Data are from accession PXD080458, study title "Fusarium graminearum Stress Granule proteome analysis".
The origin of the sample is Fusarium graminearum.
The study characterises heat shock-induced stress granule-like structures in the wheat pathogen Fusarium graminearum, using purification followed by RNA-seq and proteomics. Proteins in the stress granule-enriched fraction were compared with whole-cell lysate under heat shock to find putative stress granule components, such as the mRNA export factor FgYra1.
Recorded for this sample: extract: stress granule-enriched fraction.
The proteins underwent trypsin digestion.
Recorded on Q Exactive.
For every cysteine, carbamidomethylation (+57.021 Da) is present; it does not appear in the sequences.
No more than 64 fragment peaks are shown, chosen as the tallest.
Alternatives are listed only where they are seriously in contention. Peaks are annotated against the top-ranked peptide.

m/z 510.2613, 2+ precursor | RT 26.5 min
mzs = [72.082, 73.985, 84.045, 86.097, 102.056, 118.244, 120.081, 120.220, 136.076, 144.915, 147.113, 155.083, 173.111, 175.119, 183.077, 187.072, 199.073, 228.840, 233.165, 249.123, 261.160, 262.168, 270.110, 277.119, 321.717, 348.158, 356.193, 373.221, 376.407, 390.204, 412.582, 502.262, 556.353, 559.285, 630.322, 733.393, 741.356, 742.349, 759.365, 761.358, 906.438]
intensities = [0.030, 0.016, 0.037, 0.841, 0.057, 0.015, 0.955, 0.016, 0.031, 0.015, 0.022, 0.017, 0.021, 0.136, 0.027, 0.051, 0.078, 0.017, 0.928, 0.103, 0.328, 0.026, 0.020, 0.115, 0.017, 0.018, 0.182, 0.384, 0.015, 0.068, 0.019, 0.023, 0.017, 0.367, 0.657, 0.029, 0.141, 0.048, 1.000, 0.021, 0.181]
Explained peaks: 175.119 y1 +R; 373.221 y3 +PT; 502.262 y4 +E; 559.285 y5 +G; 630.322 y6 +A; 759.365 y7 +E; 906.438 y8 +F; 261.160 b2 +LF; 390.204 b3 +E; 356.193 y3-NH3; 741.356 y7-H2O; 233.165 a2; 187.072 GE internal; 249.123 FE-CO internal; 277.119 FE internal; 348.158 FEA internal; 84.045 immonium E-H2O; 86.097 immonium L/I; 102.056 immonium E; 120.081 immonium F
Top candidate: LFEAGEPTR (confidence 0.99)
Elemental formula: C45H70N12O15 | Precursor mass error: -0.3 ppm | Intensity explained: 93% | Backbone bonds with an ion: 7 of 8 | Protein match: DUF410 domain-containing protein (FUG_LOCUS122042, A0A2H3HJF5) | Protein's organism: Gibberella zeae | Precursor neutral mass: 1018.508 Da